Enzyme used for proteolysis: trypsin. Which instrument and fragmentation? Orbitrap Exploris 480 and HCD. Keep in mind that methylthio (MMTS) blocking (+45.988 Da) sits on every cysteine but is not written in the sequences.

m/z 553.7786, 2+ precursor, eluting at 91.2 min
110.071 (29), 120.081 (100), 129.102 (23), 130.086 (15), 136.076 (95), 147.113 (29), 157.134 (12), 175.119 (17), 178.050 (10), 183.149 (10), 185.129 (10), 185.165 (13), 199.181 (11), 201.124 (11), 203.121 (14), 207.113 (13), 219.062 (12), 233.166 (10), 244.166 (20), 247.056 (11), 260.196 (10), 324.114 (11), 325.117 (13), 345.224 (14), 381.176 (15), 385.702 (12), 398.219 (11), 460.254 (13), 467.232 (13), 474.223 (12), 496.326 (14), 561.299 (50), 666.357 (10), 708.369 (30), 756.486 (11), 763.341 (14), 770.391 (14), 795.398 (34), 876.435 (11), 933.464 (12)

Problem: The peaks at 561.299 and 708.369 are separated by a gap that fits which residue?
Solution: The step is 147.070; phenylalanine (F) has residue mass 147.068 and matches it.

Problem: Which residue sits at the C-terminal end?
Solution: It is arginine (R).

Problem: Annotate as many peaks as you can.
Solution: 120.081: imm. F | 561.299: y5 | 795.398: y7 | 708.369: y6 | 175.119: y1 | 381.176: b4-H2O | 345.224: y3 | 460.254: y4

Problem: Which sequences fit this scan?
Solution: [Gln->pyro-Glu]-QSISFTDGLR 0.99

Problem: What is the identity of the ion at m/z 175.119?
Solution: m/z 175.119, ion y1, the last residue (R), charge 1+.

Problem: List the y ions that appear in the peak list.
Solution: y1, y3, y4, y5, y6 and y7.

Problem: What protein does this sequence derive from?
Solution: FERM, ARHGEF and pleckstrin domain-containing protein 2 (Farp2, D3ZFK8), residues 386 to 395.